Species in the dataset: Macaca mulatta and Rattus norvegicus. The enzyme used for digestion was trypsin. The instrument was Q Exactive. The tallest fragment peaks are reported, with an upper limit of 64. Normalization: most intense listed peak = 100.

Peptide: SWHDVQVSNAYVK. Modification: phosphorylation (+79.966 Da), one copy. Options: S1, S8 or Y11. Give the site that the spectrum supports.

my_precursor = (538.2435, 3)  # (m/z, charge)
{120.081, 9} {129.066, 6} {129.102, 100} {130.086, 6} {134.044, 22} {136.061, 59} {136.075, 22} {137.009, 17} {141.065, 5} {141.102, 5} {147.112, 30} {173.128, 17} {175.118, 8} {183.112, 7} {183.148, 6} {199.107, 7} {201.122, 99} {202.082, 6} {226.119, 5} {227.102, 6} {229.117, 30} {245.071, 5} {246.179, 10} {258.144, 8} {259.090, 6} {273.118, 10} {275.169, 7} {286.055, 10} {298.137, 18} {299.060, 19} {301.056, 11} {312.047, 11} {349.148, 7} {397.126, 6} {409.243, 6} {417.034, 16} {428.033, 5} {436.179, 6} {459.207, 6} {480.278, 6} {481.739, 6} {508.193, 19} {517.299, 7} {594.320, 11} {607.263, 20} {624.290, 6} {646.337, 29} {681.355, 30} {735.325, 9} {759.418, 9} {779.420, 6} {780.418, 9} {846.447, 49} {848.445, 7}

The assignment to S1 agrees with y6 at 681.355 and y7 at 780.418, while the assignment to S8 does not. Modification at S1 explains y5 at 594.320, y6 at 681.355 and y7 at 780.418; modification at Y11 does not. Site: S1. Peptide: S[+79.9663]WHDVQVSNAYVK.

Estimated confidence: 0.99
Peak identities: 129.102: y1-H2O, 130.086: y1-NH3, 136.075: Y immonium, 147.112: y1, 246.179: y2, 273.118: int. SNA, 349.148: int. NAY, 409.243: y3, 436.179: int. SNAY, 480.278: y4, 508.193: b4-H3PO4, 594.320: y5, 607.263: b5-H3PO4, 681.355: y6, 780.418: y7